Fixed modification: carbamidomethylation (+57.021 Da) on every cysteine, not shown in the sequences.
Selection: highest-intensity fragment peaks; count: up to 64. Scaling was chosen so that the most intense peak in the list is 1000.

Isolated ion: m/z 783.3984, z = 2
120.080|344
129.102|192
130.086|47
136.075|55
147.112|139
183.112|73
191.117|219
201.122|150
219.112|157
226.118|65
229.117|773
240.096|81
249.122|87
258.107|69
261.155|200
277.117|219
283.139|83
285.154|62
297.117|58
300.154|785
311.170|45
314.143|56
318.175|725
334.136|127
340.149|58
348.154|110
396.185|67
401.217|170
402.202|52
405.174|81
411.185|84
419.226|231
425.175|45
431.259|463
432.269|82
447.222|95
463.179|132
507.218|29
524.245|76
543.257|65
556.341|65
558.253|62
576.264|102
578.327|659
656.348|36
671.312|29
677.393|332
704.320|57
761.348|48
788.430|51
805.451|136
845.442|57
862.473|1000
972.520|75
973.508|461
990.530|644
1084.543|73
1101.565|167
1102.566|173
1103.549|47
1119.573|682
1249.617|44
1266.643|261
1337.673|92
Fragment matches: [(147.112, "y_1 +K"), (261.155, "y_2 +N"), (318.175, "y_3 +G"), (431.259, "y_4 +L"), (578.327, "y_5 +F"), (677.393, "y_6 +V"), (805.451, "y_7 +Q"), (862.473, "y_8 +G"), (990.530, "y_9 +Q"), (1119.573, "y_10 +E"), (1266.643, "y_11 +F"), (1337.673, "y_12 +A"), (229.117, "b_2 +LD"), (300.154, "b_3 +A"), (447.222, "b_4 +F"), (576.264, "b_5 +E"), (704.320, "b_6 +Q"), (761.348, "b_7 +G"), (129.102, "y_1-H2O"), (130.086, "y_1-NH3"), (788.430, "y_7-NH3"), (845.442, "y_8-NH3"), (973.508, "y_9-NH3"), (1101.565, "y_10-H2O"), (1249.617, "y_11-NH3"), (558.253, "b_5-H2O"), (201.122, "a_2"), (419.226, "a_4"), (191.117, "internal-AF-CO"), (219.112, "internal-AF"), (240.096, "internal-EQ-H2O"), (249.122, "internal-FE-CO"), (258.107, "internal-EQ"), (277.117, "internal-FE"), (285.154, "internal-GQV"), (314.143, "internal-QGQ"), (334.136, "internal-DAF"), (348.154, "internal-AFE"), (405.174, "internal-FEQ"), (463.179, "internal-DAFE"), (120.080, "Imm-F"), (1102.566, "y_10-H2O iso1")]
ID: LDAFEQGQVFLGNK
Estimated probability: 99%
Alternatives: none
Molecular formula: C71H108N18O22 | Matched intensity: 88% | Bonds covered: 12 of 13 | Protein: Arf-GAP with dual PH domain-containing protein 2 (ADAP2, Q9NPF8) | Residues: 294-307 | Protein's organism: Homo sapiens | Measured neutral mass: 1564.782 Da

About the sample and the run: Taxonomy: Homo sapiens. Fragmentation | HCD.